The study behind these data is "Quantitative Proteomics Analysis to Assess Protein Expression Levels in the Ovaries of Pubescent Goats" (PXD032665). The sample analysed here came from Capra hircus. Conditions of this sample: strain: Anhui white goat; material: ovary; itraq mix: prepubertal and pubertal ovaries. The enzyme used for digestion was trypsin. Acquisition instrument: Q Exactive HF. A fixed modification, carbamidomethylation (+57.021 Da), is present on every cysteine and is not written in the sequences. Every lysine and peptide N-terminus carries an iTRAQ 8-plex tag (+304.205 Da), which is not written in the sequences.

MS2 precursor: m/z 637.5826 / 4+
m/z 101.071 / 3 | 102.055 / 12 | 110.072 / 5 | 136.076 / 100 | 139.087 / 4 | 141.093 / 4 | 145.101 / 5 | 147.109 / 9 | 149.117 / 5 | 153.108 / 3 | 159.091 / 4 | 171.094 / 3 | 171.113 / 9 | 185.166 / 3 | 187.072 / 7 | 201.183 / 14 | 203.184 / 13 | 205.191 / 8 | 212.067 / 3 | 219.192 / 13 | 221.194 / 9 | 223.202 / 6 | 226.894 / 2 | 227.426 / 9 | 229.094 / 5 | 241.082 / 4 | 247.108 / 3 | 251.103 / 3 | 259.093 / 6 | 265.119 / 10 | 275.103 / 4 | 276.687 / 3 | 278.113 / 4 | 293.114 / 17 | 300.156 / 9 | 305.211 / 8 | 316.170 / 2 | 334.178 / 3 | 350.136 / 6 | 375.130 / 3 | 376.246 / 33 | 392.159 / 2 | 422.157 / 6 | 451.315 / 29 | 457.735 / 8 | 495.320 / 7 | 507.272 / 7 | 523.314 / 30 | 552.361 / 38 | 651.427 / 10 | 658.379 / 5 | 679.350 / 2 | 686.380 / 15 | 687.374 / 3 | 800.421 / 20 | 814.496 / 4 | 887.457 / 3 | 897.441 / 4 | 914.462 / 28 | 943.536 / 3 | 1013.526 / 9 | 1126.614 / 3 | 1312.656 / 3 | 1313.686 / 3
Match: AFYNNVLGEYEEYVTK - 99%
Modifications: only the fixed ones
Chemical formula: C104[13C]14H175N25[15N]2O35
Calculated mass: 2546.3154 Da
Mass error: -5.5 ppm
Share of listed intensity explained: 70%
Backbone bonds with an ion: 13 of 15
Residues whose order the peaks leave open: G8-E9, Y10-E11
Labelled peaks:
m/z 136.076: immonium Y
m/z 552.361: y2+
m/z 376.246: b1+
m/z 523.314: b2+
m/z 451.315: y1+
m/z 914.462: b5+
m/z 800.421: b4+
m/z 293.114: internal-EY
m/z 686.380: b3+
m/z 102.055: immonium E
m/z 651.427: y3+
m/z 265.119: internal-EY-CO
m/z 1013.526: b6+
m/z 171.113: internal-LG
m/z 300.156: internal-LGE
m/z 305.211: intact tag
m/z 495.320: a2+
m/z 187.072: internal-GE
m/z 259.093: internal-EE
m/z 658.379: a3+
m/z 814.496: y4+
m/z 897.441: b5-NH3+
m/z 241.082: internal-EE-H2O
m/z 275.103: internal-EY-H2O
m/z 278.113: internal-YN
m/z 276.687: y2++
m/z 1312.656: b9+
m/z 1126.614: b7+
m/z 943.536: y5+